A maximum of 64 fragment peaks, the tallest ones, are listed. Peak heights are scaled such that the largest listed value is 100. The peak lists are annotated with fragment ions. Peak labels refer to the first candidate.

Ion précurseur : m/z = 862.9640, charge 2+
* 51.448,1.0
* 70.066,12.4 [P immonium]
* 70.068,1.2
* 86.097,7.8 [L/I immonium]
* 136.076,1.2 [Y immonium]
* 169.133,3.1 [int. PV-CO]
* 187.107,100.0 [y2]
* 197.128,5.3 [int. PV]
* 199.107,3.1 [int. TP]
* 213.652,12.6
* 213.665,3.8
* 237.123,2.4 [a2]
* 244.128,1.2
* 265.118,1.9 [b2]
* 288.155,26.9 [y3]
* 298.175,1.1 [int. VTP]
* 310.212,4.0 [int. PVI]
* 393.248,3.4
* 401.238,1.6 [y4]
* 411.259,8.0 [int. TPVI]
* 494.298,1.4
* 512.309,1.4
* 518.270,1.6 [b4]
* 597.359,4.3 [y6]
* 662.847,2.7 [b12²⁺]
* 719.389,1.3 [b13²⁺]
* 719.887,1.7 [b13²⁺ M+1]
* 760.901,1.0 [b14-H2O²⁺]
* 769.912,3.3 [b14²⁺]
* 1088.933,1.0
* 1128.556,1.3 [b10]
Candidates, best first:
1) YTPRPTPDVTPVITPA (prob. 0.90)
Mods: none
Matched intensity: 88%
Protein's organism: Cryptococcus neoformans
Precursor neutral mass: 1723.913 Da

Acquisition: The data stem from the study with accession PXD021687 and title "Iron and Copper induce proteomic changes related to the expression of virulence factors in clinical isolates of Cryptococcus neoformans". The sample is from Cryptococcus neoformans VNI. Sample details: strain: clinical isolate 2807 (VNI); material: cytoplasmic protein extract of yeast cells; medium: minimal medium. Protease used: trypsin. Mass spectrometer used: Q Exactive HF.